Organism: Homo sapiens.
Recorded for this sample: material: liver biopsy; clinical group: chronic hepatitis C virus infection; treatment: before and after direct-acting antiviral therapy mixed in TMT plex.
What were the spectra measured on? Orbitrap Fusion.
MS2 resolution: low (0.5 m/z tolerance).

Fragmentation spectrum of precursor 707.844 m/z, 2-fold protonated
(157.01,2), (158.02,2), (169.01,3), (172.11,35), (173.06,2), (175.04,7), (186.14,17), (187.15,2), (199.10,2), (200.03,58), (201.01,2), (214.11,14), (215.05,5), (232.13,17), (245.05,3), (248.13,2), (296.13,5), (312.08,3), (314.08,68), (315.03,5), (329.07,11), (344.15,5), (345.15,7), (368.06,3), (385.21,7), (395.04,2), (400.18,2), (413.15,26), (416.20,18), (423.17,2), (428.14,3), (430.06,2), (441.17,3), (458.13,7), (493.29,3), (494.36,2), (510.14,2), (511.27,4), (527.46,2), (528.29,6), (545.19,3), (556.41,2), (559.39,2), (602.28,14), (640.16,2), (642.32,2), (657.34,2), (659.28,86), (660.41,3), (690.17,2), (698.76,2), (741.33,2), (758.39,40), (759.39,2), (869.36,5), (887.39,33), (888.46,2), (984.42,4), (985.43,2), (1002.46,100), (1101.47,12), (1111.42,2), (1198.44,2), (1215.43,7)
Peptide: (+229.16)-NAMITVLENT(+79.97) (weak, 60%) / (+229.16)-NAMIVTLENT(+79.97) (very weak, 35%)
The peaks leave doubt about the order of one residue pair.
Neutral mass: 1413.673 Da
What each peak is, assuming the first: y2 (314.08), y1 (200.03), b8 (1101.47), y4-H3PO4 (458.13), b9 (1215.43), y3-H3PO4 (345.15), b3-H2O (528.29), y7 (869.36), b1 (344.15), y2-H2O (296.13), precursor-H2O 2+ (698.76), b4-NH3 (642.32)